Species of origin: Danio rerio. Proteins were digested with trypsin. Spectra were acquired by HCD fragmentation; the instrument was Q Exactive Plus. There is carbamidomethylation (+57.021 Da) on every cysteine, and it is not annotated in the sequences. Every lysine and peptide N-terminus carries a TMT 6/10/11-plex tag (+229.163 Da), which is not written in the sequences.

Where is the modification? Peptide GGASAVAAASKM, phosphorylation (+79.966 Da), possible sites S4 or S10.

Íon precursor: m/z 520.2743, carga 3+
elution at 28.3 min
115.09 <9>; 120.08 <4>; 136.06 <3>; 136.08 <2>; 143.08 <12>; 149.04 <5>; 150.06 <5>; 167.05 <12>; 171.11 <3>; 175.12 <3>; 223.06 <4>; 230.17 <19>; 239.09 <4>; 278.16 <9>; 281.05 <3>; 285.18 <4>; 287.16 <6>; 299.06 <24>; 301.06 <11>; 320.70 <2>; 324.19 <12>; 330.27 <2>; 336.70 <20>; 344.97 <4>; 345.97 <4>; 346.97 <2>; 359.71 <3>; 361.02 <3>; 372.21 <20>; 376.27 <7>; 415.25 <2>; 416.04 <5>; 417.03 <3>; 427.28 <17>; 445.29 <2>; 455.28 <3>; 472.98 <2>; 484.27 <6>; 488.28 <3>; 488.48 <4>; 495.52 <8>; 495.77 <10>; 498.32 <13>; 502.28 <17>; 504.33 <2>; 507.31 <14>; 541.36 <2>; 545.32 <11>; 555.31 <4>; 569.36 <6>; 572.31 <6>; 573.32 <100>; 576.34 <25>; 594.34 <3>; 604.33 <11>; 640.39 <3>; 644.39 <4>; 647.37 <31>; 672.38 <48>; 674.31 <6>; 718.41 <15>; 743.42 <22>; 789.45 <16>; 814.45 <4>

The ion evidence from b5 at 573.32, b6 at 672.38 and b7 at 743.42 matches a modified S10 and not a modification on S4. With the modification at S10, the peptide reads GGASAVAAAS(+79.97)KM.

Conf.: confident
Fragment matches: b5 = 573.32; b6 = 672.38; y4-H3PO4 = 647.37; y3-H3PO4 = 576.34; b7 = 743.42; tag ion = 230.17; b4 = 502.28; y6-H3PO4 = 789.45; y5-H3PO4 = 718.41; y2 = 507.31; internal-AA = 143.08; y4-H3PO4(2+) = 324.19; a5 = 545.32; internal-AA-CO = 115.09; b4-H2O = 484.27; y3 = 674.31; y1 = 150.06; b5-H2O = 555.31; b8 = 814.45; a6 = 644.39; y5-H3PO4(2+) = 359.71; internal-AV = 171.11; b3 = 415.25